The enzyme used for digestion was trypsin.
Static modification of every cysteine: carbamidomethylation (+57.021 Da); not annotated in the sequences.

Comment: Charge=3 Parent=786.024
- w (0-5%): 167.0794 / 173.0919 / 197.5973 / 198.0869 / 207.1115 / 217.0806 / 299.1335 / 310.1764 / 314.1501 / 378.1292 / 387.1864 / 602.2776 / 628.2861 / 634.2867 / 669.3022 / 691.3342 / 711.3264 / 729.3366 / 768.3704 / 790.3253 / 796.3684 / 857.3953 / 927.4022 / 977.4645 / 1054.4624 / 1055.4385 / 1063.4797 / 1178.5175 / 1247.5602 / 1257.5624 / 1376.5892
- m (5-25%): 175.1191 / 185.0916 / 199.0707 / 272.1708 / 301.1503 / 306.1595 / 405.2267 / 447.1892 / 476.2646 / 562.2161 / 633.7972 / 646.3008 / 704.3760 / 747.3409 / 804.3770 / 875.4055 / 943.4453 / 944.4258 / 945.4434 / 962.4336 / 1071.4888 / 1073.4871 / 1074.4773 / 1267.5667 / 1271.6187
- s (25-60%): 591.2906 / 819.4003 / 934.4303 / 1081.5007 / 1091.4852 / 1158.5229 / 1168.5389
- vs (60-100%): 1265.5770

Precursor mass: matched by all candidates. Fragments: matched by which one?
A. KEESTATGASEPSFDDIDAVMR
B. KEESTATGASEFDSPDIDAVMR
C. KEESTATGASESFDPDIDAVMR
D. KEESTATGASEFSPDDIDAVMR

A
The number of matched b and y ions is 18 for A, 15 for B, 16 for C and 16 for D.

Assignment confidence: near certain, 99%
Assignments:
1265.5770,y11
934.4303,y8
1168.5389,y10
1091.4852,b11
1081.5007,y9
819.4003,y7
591.2906,y5
476.2646,y4
704.3760,y6
875.4055,b9
804.3770,b8
944.4258,b10-H2O
185.0916,b3-H2O^2+
962.4336,b10
301.1503,int(ATGA)
1073.4871,b11-H2O
646.3008,b6
562.2161,int(PSFDD)
747.3409,b7
447.1892,int(PSFD)
306.1595,y2
175.1191,y1
405.2267,y3
199.0707,int(ES-H2O)
1247.5602,y11-H2O
173.0919,int(TA)
217.0806,int(ES)
729.3366,b7-H2O
857.3953,b9-H2O
628.2861,b6-H2O
1063.4797,y9-H2O
1257.5624,b13-H2O
387.1864,b3
378.1292,int(FDD)